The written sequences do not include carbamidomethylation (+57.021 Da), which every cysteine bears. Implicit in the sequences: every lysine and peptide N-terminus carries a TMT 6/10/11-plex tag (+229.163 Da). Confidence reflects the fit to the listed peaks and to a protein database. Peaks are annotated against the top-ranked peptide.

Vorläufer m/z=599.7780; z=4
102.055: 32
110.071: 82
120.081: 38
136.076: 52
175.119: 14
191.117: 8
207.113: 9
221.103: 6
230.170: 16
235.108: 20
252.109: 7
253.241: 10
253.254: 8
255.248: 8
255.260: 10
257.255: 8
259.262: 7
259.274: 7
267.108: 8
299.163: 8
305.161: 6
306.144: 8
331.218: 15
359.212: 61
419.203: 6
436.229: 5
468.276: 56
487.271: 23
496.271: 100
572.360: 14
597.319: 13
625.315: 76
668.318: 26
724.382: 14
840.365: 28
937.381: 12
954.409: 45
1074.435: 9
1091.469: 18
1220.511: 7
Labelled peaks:
y1 +R 175.119
y3 +NF 436.229
y5 +MT 668.318
y7 +GD 840.365
y8 +N 954.409
y9 +H 1091.469
y10 +E 1220.511
b1 +E 359.212
b2 +H 496.271
b3 +E 625.315
b4 +V 724.382
y2-17 305.161
y3-17 419.203
y8-17 937.381
y9-17 1074.435
a1 331.218
a2 468.276
a3 597.319
int(YA-28) 207.113
int(YA) 235.108
int(HN) 252.109
int(HE) 267.108
int(YAA) 306.144
immonium E 102.055
immonium H 110.071
immonium F 120.081
immonium Y 136.076
whole tag 230.170
ID: EHEVYAAFEHNGDMTNFR - firm
Modified residues: only the fixed ones; Elemental formula: C102[13C]4H151N28[15N]O33S; Monoisotopic mass: 2395.0854 Da; Intensity explained: 87%; Residues the ladder does not order: Y5-F8, G12-D13, M14-T15, N16-F17

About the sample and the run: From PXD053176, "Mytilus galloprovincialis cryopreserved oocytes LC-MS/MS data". Sample: Mytilus galloprovincialis. The digestion used trypsin. Instrument used: LTQ Orbitrap Elite.